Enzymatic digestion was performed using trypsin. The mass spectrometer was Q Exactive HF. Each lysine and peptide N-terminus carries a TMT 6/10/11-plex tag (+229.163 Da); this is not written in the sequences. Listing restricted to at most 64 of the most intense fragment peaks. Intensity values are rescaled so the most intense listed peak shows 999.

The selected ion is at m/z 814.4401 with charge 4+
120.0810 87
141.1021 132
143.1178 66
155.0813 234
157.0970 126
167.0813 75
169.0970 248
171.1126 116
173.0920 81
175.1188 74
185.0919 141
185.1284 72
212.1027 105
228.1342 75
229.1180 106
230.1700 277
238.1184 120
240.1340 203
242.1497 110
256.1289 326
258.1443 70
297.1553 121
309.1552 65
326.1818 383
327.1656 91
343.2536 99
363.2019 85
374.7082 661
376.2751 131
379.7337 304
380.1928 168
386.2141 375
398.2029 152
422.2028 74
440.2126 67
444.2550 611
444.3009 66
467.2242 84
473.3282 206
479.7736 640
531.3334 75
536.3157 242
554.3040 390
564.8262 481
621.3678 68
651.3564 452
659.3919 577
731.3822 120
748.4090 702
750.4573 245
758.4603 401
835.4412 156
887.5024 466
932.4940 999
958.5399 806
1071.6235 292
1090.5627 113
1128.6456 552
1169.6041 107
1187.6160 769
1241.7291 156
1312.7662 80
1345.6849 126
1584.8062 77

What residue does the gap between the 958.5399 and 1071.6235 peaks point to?
The two peaks differ by 113.0836; this matches leucine or isoleucine (L/I), residue mass 113.0841.

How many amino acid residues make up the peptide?
Number of residues: 33.

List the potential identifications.
LTSQVEALGLATGLSPAAGTPGTPSPPPAPGGR (99%)

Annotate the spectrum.
int PA-CO = 141.1021; int LG-CO = 143.1178; int PG = 155.0813; int SP-CO = 157.0970; int SP-H2O = 167.0813; int PA = 169.0970; int LG = 171.1126; int AT = 173.0920; y1 = 175.1188; int SP = 185.0919; int AL = 185.1284; int PGG = 212.1027; int QV = 228.1342; int VE = 229.1180; whole tag = 230.1700; int SPA-H2O = 238.1184; int PAA = 240.1340; int ALG = 242.1497; int SPA = 256.1289; int GLS = 258.1443; int PAAG = 297.1553; y7++ = 326.1818; int SPAA = 327.1656; b1 = 343.2536; int PPPA = 363.2019; y8++ = 374.7082; int PAPGG = 380.1928; y4 = 386.2141; int PAAGT = 398.2029; int PGTPS = 440.2126; b2 = 444.3009; b3 = 531.3334; y6 = 554.3040; y7 = 651.3564; b4 = 659.3919; y8-NH3 = 731.3822; y8 = 748.4090; b5 = 758.4603; y9 = 835.4412; b6 = 887.5024; y10 = 932.4940; b7 = 958.5399; b8 = 1071.6235; y12 = 1090.5627; b9 = 1128.6456; y13-H2O = 1169.6041; y13 = 1187.6160; b10 = 1241.7291; b11 = 1312.7662; y15 = 1345.6849; y18 = 1584.8062

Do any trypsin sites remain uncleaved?
Missed sites: 0.

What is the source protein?
Smoothelin like 2 (SMTNL2, A0A3Q2H2M7), residues 77 to 109.

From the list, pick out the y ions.
y1, y4, y6, y7, y8, y9, y10, y12, y13, y15 and y18.